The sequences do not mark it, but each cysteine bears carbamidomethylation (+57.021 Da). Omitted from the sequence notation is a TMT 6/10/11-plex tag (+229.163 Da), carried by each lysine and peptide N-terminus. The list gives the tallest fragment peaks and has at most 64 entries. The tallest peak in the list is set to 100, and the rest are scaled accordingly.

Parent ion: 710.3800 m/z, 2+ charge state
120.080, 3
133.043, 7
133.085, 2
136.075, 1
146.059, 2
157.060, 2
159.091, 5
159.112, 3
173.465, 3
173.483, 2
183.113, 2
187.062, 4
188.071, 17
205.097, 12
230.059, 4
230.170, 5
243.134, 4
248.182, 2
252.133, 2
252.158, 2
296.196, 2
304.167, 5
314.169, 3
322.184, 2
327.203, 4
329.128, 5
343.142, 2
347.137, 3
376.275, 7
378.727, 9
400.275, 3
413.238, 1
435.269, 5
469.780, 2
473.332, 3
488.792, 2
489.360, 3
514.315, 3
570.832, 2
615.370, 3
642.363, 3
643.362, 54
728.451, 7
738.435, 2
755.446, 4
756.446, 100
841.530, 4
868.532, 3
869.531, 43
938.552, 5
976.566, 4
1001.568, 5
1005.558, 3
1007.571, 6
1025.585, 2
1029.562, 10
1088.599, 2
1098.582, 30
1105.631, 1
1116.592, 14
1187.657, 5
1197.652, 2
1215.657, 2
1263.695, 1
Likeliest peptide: GIGGELLCSVW (high)
Modified residues: only the fixed ones; Molecular formula: C61[13C]4H103N14[15N]O18S; Monoisotopic mass: 1418.7431 Da; Precursor mass error: +1.7 ppm; Share of listed intensity explained: 72%; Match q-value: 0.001; Protein: Small ribosomal subunit protein uS8c (rps8, P59775); Residues: 131-141; Protein's organism: Chlamydomonas reinhardtii
Annotated peaks:
205.097 → y1
304.167 → y2
400.275 → b2
514.315 → b4
643.362 → b5
756.446 → b6
869.531 → b7
1029.562 → b8
1116.592 → b9
1215.657 → b10
738.435 → b6-H2O
1098.582 → b9-H2O
1197.652 → b10-H2O
615.370 → a5
728.451 → a6
841.530 → a7
1001.568 → a8
1088.599 → a9
243.134 → internal EL
329.128 → internal CSV-H2O
347.137 → internal CSV
413.238 → internal GELL
133.043 → immonium C(cam)
159.091 → immonium W
230.170 → whole tag

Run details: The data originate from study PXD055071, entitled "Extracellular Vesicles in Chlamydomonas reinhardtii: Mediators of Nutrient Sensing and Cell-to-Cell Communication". The origin of the sample is Chlamydomonas reinhardtii. Recorded for this sample: material: extracellular vesicles from culture medium. Proteins were digested with trypsin. Spectra were recorded on Orbitrap Fusion using HCD fragmentation.